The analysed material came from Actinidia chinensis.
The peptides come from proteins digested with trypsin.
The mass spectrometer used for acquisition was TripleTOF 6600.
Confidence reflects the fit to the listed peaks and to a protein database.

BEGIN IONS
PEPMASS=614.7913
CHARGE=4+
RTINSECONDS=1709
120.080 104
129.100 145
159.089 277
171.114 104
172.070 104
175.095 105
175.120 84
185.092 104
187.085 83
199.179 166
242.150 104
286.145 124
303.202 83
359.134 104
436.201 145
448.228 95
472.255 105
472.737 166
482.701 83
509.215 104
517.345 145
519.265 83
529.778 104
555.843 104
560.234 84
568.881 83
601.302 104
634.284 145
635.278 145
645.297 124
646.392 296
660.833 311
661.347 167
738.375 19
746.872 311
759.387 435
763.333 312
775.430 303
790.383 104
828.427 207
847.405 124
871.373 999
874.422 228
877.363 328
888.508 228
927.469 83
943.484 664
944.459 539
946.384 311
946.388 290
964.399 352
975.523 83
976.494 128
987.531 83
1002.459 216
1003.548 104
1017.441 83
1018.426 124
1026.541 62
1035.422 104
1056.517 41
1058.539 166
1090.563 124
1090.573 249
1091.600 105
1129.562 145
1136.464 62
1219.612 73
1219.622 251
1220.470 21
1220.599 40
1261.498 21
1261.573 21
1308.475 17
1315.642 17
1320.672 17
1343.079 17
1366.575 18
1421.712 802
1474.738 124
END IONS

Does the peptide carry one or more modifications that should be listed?
Nope.

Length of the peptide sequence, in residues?
Number of residues: 22.

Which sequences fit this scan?
KGDFADENSATTESDIEETLKR, 99%

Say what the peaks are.
120.080 is Imm-F | 175.120 is y1 | 448.228 is b4 | 482.701 is b9^2 | 509.215 is b10-18^2 | 517.345 is y4 | 519.265 is b5 | 560.234 is b11-17^2 | 601.302 is y10-18^2 | 634.284 is b6 | 646.392 is y5 | 660.833 is y11^2 | 738.375 is y13-17^2 | 746.872 is y13^2 | 763.333 is b7 | 775.430 is y6 | 790.383 is y14^2 | 847.405 is y15^2 | 877.363 is b8 | 888.508 is y7 | 946.388 is b9-18 | 964.399 is b9 | 1003.548 is y8 | 1017.441 is b10-18 | 1018.426 is b10-17 | 1035.422 is b10 | 1090.573 is y9 | 1136.464 is b11 | 1219.612 is y10 | 1320.672 is y11 | 1366.575 is b13 | 1421.712 is y12 | 1474.738 is y13-18

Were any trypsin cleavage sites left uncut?
Total missed: 2 (after K1 and K21).

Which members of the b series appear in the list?
b4, b5, b6, b7, b8, b9, b10, b11 and b13.

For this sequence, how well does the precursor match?
We calculate m/z 614.7910, so the error is +0.4 ppm.

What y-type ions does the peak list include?
y1, y4, y5, y6, y7, y8, y9, y10, y11, y12, y13, y14 and y15.